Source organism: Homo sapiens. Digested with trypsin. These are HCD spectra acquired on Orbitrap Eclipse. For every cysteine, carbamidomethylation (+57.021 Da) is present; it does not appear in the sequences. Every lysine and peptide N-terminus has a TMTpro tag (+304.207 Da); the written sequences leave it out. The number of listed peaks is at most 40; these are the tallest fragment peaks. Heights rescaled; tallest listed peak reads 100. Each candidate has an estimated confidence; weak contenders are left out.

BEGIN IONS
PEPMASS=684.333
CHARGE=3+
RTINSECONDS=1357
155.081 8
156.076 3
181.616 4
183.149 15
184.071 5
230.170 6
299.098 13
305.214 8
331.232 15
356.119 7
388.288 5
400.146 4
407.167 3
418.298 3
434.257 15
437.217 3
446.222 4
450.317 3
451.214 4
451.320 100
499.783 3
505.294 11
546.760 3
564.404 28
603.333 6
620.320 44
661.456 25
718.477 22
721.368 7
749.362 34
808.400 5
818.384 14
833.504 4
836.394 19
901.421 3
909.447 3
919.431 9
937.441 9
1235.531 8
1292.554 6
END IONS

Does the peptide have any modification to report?
Yes. Modification list: phosphorylation on S8.

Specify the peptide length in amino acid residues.
The peptide is 14 residues long.

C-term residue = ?
K, lysine.

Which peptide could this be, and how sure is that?
EADESTGS(ph)GDGPIK
Match confidence: 0.98

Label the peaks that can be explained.
y1 451.320
y2 564.404
y3 661.456
y3^2+ 331.232
y4 718.477
y5 833.504
b1 434.257
b2 505.294
b3 620.320
b4 749.362
b5 836.394
b6 937.441
b5-H2O 818.384
b6-H2O 919.431
b10-H3PO4 1235.531
b11-H3PO4 1292.554
a4 721.368
a5 808.400
a6 909.447
internal-GP 155.081
tag ion 305.214

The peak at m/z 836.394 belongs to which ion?
m/z 836.394 is assigned as b5, that is, the first 5 residues (EADES), charge 1+.